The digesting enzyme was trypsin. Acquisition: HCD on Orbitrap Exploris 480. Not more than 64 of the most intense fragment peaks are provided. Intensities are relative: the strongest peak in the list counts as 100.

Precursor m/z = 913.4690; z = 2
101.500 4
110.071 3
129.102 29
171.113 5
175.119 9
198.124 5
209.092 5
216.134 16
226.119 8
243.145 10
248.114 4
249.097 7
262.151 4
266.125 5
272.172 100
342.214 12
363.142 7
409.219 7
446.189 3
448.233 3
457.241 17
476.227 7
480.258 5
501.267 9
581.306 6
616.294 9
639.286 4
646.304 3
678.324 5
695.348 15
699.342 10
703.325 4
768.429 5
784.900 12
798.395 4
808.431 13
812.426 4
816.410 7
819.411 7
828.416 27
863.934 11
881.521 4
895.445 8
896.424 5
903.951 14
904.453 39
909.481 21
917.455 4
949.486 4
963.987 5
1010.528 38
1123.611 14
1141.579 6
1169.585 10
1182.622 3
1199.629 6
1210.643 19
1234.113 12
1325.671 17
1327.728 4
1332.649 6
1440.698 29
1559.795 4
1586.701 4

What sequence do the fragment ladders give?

Precursor m/z = 913.4690, charge = 2+, neutral mass = 1824.923 Da.

y series read C-terminus first; origin at water plus a proton (19.018):
y1 175.119: +156.101 = R
y2 262.151: +87.032 = S
y3 409.219: +147.068 = F
y4 480.258: +71.039 = A
y5 581.306: +101.048 = T
y6 695.348: +114.042 = N
y7 808.431: +113.083 = L/I
y8 909.481: +101.050 = T
y9 1010.528: +101.047 = T
y10 1123.611: +113.083 = L/I
y11 1210.643: +87.032 = S
y12 1325.671: +115.028 = D
y13 1440.698: +115.027 = D
The last y ion falls 385.23 short of MH+, which corresponds to a gap (residues unknown)

b ladder as read from the N-terminus, with a proton (1.007) as the base:
b2 171.113: +170.106 = a gap consistent with A + V, or G + L/I
b(n) 501.267: +330.154 = a gap (residues unknown)
b(n) 616.294: +115.027 = D
b(n) 703.325: +87.031 = S
b(n) 816.410: +113.085 = L/I
b(n) 917.455: +101.045 = T

Joining the ladders at b 171.113 and y 1440.698: 215.13 = a gap consistent with K + S

These singly charged ions give only part of the sequence: [170.106][215.13]DDSLTTLNTAFSR. Mass does not tell L from I, so L stands for either.

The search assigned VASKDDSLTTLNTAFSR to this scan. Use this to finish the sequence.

Gap 170.106 -> VA (170.106)
Gap 215.13 -> SK (215.127)
Whole peptide: calculated 1824.922 Da, measured 1824.923.

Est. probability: 99%
Peak annotations: 171.113 is b2+; 175.119 is y1+; 198.124 is internal SK-H2O; 216.134 is internal SK; 262.151 is y2+; 409.219 is y3+; 446.189 is internal SKDD; 480.258 is y4+; 501.267 is b5+; 581.306 is y5+; 616.294 is b6+; 678.324 is y6-NH3+; 695.348 is y6+; 703.325 is b7+; 784.900 is y14++; 798.395 is b8-H2O+; 808.431 is y7+; 816.410 is b8+; 819.411 is y15-H2O++; 828.416 is y15++; 863.934 is y16++; 909.481 is y8+; 917.455 is b9+; 1010.528 is y9+; 1123.611 is y10+; 1210.643 is y11+; 1325.671 is y12+; 1440.698 is y13+
Probably mixed in: NKVDPTIISVDSAGTAGYHIGSAPDPR [z=3] - 243.145 is b2+; 272.172 is y2+; 342.214 is b3+; 457.241 is b4+; 699.342 is y7+; 768.429 is b7+; 812.426 is y8+; 949.486 is y9+